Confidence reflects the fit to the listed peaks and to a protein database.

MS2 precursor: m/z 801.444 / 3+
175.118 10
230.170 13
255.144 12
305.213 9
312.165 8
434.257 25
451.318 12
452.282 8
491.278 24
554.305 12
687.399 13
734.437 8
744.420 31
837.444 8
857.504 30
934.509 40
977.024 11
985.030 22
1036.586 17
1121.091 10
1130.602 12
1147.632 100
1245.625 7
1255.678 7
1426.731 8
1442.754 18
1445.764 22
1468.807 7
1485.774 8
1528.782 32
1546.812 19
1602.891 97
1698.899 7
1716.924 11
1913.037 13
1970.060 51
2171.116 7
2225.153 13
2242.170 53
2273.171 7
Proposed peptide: [TMTpro]-EGPVGLP[Oxidation]GIDGRP[Oxidation]GPIGPAGPR
Confidence: 30%
Other contenders: [TMTpro]-EGPVGLP[Oxidation]GIDGRPGP[Oxidation]IGPAGPR (prob. 10%)
Same sequence; the site is what is uncertain.
Measured neutral mass: 2401.310 Da
Peak identities under the best match: 175.118 -> y(1) | 255.144 -> y(2)-NH3 | 305.213 -> tag ion | 312.165 -> y(3)-NH3 | 434.257 -> b(1) | 491.278 -> b(2) | 554.305 -> y(6) | 687.399 -> b(4) | 744.420 -> b(5) | 857.504 -> b(6) | 934.509 -> y(10) | 985.030 -> y(21) 2+ | 1130.602 -> y(12)-NH3 | 1147.632 -> y(12) | 1245.625 -> y(13)-NH3 | 1255.678 -> b(10) | 1468.807 -> b(12) | 1528.782 -> y(16)-NH3 | 1698.899 -> y(18)-NH3

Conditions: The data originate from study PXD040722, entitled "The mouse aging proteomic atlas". The material is from Mus musculus. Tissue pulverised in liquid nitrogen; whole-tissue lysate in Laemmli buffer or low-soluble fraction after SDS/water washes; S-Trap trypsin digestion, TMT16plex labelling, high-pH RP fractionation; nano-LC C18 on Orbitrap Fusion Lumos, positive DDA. The sample: strain: C57BL/6J; genotype: wild type; mixed in run: ages 6, 15, 24 and 30 months. Protein cleavage by trypsin. Spectra were acquired on Orbitrap Fusion Lumos.